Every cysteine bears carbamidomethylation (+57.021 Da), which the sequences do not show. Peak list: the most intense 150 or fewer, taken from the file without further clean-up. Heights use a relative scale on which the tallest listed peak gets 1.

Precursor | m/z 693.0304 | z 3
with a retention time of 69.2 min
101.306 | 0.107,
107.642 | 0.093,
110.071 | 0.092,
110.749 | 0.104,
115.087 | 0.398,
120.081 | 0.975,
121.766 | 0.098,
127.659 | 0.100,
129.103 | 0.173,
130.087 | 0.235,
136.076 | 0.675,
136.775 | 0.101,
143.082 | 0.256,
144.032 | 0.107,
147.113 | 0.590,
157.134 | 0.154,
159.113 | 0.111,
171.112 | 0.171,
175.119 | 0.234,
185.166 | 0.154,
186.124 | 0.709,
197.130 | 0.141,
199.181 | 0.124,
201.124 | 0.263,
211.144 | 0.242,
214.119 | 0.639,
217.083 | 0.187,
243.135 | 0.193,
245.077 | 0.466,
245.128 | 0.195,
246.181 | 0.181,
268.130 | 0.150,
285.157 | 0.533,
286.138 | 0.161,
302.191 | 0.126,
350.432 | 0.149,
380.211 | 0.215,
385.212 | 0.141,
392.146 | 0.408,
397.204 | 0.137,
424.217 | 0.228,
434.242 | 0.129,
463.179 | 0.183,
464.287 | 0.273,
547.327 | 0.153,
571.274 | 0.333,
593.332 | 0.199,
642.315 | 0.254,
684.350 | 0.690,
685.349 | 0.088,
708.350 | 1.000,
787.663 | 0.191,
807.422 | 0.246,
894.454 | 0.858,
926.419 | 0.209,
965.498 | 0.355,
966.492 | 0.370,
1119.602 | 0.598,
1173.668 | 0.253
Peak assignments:
- 115.087: a2
- 120.081: immonium F
- 129.103: y1-H2O
- 130.087: y1-NH3
- 143.082: b2
- 147.113: y1
- 159.113: y3²⁺
- 171.112: int. GL
- 201.124: int. VT
- 217.083: int. TD
- 243.135: int. LE
- 245.077: int. DE
- 246.181: y2
- 385.212: b4
- 392.146: int. DEF
- 463.179: int. DEFA
- 464.287: y4
- 571.274: b6
- 593.332: y5
- 684.350: b7
- 685.349: b7 M+1
- 708.350: y6
- 807.422: y7
- 894.454: y8
- 965.498: y9
Candidate peptides:
1) AALEEGLVTDIASVDEFAVK (prob. 99%)
Molecular formula: C92H149N21O33
Calculated monoisotopic mass: 2076.0627 Da
Mass error: +3.2 ppm
Share of listed intensity explained: 53%
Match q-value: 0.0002
Protein match: Signal peptide peptidase SppA (sppA, S5ZZ90)
Position in protein: 274-293
Measured neutral mass: 2076.069 Da

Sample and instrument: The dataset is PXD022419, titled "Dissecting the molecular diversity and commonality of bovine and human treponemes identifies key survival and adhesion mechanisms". The sample: organism: Treponema pedis; material: cell pellet. Digest: trypsin. Instrument used: Q Exactive.